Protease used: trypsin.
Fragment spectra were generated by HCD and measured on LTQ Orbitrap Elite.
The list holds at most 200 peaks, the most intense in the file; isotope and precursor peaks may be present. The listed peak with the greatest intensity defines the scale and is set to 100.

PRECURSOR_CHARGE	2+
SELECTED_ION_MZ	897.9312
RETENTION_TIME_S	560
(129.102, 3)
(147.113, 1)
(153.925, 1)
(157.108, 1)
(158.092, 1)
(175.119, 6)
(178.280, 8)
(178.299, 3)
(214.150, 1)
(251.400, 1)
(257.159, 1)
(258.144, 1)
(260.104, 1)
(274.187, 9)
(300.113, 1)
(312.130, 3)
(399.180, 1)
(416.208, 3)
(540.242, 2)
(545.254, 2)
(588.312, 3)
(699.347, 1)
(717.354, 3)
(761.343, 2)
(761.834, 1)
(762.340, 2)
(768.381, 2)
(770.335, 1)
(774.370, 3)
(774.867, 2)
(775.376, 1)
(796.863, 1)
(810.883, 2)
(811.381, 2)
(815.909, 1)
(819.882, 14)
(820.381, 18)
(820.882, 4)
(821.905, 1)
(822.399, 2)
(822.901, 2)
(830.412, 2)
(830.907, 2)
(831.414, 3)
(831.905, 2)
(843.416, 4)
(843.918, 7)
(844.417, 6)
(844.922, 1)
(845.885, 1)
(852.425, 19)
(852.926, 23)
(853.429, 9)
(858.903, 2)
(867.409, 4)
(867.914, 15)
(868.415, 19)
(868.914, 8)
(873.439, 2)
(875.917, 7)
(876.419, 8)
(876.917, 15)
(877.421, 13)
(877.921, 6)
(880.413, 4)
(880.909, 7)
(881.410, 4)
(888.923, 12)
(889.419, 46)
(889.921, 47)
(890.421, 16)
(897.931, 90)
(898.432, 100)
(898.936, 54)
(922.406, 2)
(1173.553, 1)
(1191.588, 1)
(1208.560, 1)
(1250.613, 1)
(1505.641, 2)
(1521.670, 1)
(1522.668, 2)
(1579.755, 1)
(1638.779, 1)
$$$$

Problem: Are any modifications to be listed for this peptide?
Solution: Yes. On the peptide: carbamidomethylation on C2.

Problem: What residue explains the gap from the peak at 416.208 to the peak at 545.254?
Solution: Observed 129.046, residue mass 129.043, matched to glutamate (E).

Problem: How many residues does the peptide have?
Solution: 14 amino acid residues.

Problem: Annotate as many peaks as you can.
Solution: [(157.108, "y1-H2O"), (158.092, "y1-NH3"), (175.119, "y1"), (257.159, "y2-NH3"), (260.104, "b2"), (274.187, "y2"), (399.180, "b3-NH3"), (416.208, "b3"), (545.254, "b4"), (588.312, "y5"), (699.347, "y6-H2O"), (717.354, "y6"), (761.343, "b12²⁺"), (768.381, "y12²⁺"), (810.883, "b13²⁺"), (811.381, "b13²⁺ isotope"), (873.439, "y7"), (888.923, "precursor-H2O²⁺"), (889.419, "precursor-NH3²⁺"), (889.921, "precursor-NH3²⁺ isotope"), (890.421, "precursor-NH3²⁺ 2nd isotope"), (897.931, "precursor²⁺"), (898.432, "precursor²⁺ isotope"), (898.936, "precursor²⁺ 2nd isotope"), (922.406, "b7"), (1250.613, "y10"), (1521.670, "b12"), (1522.668, "b12 isotope")]

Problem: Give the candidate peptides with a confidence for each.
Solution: VC[+57.0215]REFTEREQGEVR
Chance of being right: 0.99

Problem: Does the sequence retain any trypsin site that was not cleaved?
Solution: 2 skipped, after R3 and R8.

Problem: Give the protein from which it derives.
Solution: Ubiquitin carboxyl-terminal hydrolase isozyme L1 (Uchl1, Q9R0P9), residues 200 to 213.